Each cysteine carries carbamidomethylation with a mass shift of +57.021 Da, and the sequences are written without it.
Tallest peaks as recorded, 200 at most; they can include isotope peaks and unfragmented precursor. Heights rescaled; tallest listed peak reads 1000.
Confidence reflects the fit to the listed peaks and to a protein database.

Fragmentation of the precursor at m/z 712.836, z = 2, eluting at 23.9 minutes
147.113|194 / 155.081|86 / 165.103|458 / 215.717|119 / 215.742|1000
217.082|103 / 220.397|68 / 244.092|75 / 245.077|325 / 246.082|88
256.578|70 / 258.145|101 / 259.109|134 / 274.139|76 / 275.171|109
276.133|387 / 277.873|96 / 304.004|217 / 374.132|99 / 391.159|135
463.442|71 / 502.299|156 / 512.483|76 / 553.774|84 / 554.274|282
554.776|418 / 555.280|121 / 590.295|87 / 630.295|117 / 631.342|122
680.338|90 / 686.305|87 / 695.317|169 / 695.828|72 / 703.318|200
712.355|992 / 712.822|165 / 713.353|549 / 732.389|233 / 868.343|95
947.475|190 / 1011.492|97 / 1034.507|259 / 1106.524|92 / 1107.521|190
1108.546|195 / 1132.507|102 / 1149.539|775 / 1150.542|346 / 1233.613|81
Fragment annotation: 147.113 [y1 +K], 275.171 [y2 +Q], 502.299 [y4 +NI], 631.342 [y5 +E], 732.389 [y6 +T], 947.475 [y8 +SQ], 1034.507 [y9 +S], 1149.539 [y10 +D], 276.133 [b2 +FQ], 391.159 [b3 +D], 258.145 [y2-NH3], 630.295 [y11-H2O²⁺], 259.109 [b2-NH3], 374.132 [b3-NH3], 1132.507 [b10-H2O], 1150.542 [y10+i]
Leading candidate: FQDSSQTENIQK - 0.99
Formula: C59H93N17O24; Calculated mass: 1423.6579 Da; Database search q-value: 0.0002; Protein: C-type lectin domain family 12 member A (CLEC12A, A0A3Q1LJG0); Observed mass: 1423.657 Da; Order not fixed by the main ion series: F1-Q2, S5-Q6, N9-I10

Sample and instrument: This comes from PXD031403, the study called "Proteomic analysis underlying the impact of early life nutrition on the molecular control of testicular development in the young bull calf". The sample comes from Bos taurus. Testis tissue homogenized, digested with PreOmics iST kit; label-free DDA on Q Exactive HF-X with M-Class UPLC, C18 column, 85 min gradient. The sample: material: testes parenchyma. The protease used was trypsin. Fragmentation by HCD.